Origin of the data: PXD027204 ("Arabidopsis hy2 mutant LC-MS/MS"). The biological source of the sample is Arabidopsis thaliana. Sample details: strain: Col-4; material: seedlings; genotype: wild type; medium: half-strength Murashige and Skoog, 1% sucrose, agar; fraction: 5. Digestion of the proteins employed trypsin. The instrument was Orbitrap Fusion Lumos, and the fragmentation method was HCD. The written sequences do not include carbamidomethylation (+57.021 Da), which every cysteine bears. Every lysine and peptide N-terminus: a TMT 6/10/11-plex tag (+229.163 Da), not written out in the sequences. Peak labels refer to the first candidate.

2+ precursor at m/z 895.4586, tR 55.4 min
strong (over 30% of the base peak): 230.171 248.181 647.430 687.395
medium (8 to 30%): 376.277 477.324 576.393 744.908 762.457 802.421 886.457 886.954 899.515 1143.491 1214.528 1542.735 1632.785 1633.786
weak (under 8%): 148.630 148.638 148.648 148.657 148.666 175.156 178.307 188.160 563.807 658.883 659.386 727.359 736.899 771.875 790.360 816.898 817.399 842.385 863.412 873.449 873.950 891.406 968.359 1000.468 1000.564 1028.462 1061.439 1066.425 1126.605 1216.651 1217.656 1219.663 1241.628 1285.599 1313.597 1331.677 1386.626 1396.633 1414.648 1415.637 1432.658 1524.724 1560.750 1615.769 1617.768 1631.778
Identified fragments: {"647.430": "y4", "230.171": "cleaved tag", "1143.491": "b8", "477.324": "y2", "762.457": "y5", "376.277": "y1", "886.954": "precursor-NH3++", "899.515": "y6", "886.457": "precursor-H2O++", "576.393": "y3", "1214.528": "b9", "1313.597": "b10", "1126.605": "y9-H2O", "1028.462": "b7", "863.412": "a6", "1000.564": "y7", "1000.468": "a7", "1241.628": "y10-H2O", "891.406": "b6", "790.360": "b5", "1414.648": "b11", "1396.633": "b11-H2O", "563.807": "y9-H2O++", "1285.599": "a10"}
Call: WDDGSTHDAVTK - 99%
PTMs: only the fixed ones
Formula: C72[13C]8H122N18[15N]2O26
Monoisotopic mass: 1788.9048 Da
Precursor error: -1.2 ppm
Matched intensity: 44%
Cleavages seen: 7 of 11
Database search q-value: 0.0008
Termini: one end was not made by the enzyme